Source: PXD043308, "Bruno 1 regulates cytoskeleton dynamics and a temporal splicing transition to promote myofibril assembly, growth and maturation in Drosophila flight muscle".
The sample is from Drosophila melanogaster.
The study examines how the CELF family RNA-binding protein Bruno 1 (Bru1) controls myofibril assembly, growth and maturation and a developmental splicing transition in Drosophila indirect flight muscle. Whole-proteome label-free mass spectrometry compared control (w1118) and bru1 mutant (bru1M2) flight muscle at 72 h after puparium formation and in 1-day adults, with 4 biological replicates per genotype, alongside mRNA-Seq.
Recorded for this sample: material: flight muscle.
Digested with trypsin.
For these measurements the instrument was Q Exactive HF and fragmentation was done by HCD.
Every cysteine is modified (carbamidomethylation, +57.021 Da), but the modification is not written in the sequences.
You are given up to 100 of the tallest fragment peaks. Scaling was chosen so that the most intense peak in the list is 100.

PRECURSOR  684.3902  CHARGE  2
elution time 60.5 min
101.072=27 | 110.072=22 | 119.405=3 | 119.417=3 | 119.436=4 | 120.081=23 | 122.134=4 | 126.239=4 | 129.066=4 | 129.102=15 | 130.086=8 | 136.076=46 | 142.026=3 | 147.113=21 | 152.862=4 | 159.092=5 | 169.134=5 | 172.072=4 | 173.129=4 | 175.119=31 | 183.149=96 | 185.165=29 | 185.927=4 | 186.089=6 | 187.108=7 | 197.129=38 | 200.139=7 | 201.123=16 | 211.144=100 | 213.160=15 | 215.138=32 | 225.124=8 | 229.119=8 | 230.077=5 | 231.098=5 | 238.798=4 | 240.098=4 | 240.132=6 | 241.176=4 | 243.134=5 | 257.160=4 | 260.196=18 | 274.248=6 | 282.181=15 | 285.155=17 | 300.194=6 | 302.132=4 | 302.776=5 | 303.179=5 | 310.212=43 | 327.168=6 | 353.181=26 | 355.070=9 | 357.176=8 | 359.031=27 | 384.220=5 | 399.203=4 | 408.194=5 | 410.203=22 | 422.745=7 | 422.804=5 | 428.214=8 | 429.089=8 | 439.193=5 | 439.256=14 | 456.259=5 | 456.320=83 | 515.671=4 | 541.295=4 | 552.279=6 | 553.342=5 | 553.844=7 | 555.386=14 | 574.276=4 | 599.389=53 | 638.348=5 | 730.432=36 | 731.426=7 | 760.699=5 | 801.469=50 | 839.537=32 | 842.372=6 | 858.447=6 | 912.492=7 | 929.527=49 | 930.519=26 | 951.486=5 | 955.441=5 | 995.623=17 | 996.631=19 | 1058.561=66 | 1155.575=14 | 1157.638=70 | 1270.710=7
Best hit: PLVEQAMPTLIR [99%]
Mods: none; Precursor mass error: +1.2 ppm; Matched intensity: 53%; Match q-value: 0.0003; Source protein: Importin subunit beta (Fs(2)Ket, O18388); Position in protein: 410-421; Species: Drosophila melanogaster; Precursor neutral mass: 1366.766 Da
Peak identities: 101.072 -> Imm-Q; 175.119 -> y1; 183.149 -> a2; 185.165 -> int. LV-CO; 197.129 -> int. TL-H2O; 201.123 -> int. VE-CO; 211.144 -> b2; 213.160 -> int. LV; 215.138 -> int. TL; 229.119 -> int. VE; 310.212 -> b3; 357.176 -> int. VEQ; 428.214 -> int. VEQA; 439.256 -> b4; 456.259 -> y8-H2O^2+; 599.389 -> y5; 638.348 -> b6; 730.432 -> y6; 801.469 -> y7; 912.492 -> y8-NH3; 929.527 -> y8; 1058.561 -> y9; 1157.638 -> y10; 1270.710 -> y11